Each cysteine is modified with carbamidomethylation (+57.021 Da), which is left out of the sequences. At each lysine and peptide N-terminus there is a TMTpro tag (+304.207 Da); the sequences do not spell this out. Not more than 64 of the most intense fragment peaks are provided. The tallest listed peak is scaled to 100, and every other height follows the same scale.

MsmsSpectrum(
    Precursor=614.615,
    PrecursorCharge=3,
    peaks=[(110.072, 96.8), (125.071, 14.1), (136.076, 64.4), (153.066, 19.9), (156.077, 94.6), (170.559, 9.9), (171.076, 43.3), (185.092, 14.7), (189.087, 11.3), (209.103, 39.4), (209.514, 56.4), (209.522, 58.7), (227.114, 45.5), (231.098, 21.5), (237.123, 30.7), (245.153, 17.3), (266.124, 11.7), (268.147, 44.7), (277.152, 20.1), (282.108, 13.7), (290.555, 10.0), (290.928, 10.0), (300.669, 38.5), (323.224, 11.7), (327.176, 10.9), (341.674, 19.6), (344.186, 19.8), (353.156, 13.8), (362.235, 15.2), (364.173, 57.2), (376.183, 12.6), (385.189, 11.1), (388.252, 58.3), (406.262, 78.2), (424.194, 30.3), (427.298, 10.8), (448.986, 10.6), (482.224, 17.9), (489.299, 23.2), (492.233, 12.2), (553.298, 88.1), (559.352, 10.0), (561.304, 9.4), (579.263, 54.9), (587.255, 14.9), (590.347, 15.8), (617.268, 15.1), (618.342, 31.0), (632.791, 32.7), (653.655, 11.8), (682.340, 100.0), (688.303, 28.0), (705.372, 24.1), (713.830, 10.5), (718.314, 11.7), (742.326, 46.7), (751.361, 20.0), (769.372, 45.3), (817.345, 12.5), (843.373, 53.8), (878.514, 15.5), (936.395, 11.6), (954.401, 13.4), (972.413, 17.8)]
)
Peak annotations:
- y1 +H, 156.077
- y2 +A, 227.114
- y3 +H, 364.173
- y4 +Q, 492.233
- y5 +S, 579.263
- y6 +Y, 742.326
- y7 +T, 843.373
- y8 +E, 972.413
- b1 +T, 406.262
- b2 +M[Oxidation], 553.298
- b3 +E, 682.340
- b4 +S, 769.372
- y2-H2O, 209.103
- y8-H2O, 954.401
- b2-CH4SO, 489.299
- b3-CH4SO, 618.342
- b4-CH4SO, 705.372
- b4-H2O, 751.361
- internal ST-H2O, 171.076
- internal ST, 189.087
- internal TE, 231.098
- internal QH, 266.124
- internal SQH, 353.156
- internal SQHA, 424.194
- imm(H), 110.072
- imm(Y), 136.076
Possible peptides:
1. TM[Oxidation]ESTETYSQHAH | 99%
Modified residues: oxidation on M2 | Calculated mass: 1840.8222 Da | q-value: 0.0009 | Source protein: Sorbin and SH3 domain-containing protein 2 isoform X1 (SORBS2, A0A9F5MUI1) | Location: 343-355 | Neutral mass: 1840.823 Da | Termini: one end was not made by the enzyme | Order not fixed by the main ion series: none

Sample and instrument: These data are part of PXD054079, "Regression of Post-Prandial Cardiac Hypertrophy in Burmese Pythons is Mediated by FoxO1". Source species: Python bivittatus. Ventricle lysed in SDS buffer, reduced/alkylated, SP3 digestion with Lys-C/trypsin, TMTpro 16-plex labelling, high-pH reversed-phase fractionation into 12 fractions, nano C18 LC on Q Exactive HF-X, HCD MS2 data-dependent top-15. Conditions of this sample: material: heart ventricle tissue; mixed: pooled feeding timepoints (TMT multiplex). Digestion: trypsin. Instrument: Q Exactive HF-X. The peak lists were processed by MaxQuant, which moves fragments of known charge to their 1+ m/z.